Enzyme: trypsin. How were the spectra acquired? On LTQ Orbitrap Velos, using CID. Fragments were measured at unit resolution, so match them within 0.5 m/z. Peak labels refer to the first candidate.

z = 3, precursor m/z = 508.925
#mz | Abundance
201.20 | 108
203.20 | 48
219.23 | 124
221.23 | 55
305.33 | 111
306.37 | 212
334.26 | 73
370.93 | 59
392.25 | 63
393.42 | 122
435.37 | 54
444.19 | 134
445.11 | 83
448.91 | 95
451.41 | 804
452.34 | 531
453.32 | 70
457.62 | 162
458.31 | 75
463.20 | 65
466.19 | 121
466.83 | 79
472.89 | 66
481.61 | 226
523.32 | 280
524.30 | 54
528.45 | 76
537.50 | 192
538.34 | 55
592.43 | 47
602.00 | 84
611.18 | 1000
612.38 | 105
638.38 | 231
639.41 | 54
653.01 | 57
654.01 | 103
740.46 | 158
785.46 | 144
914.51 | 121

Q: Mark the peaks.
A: y1 (451.41), y2++ (306.37), y3 (740.46), y3++ (370.93), y4++ (444.19), y6++ (537.50), b2 (523.32), b3 (638.38), b4 (785.46), b4++ (393.42), b5 (914.51), b5++ (457.62), y4-H2O++ (435.37), y6-H2O++ (528.45), b5-H2O++ (448.91), b2 iso1 (524.30), b3 iso1 (639.41)

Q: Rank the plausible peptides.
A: (+304.21)-FADM(+15.99)EC(+57.02)K(+304.21) [very high]

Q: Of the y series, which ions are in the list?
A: y1, y2, y3, y4 and y6.

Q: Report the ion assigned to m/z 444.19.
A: The peak at m/z 444.19 belongs to y4++, i.e. the last 4 residues (MECK), charge 2+.

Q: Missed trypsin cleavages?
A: No.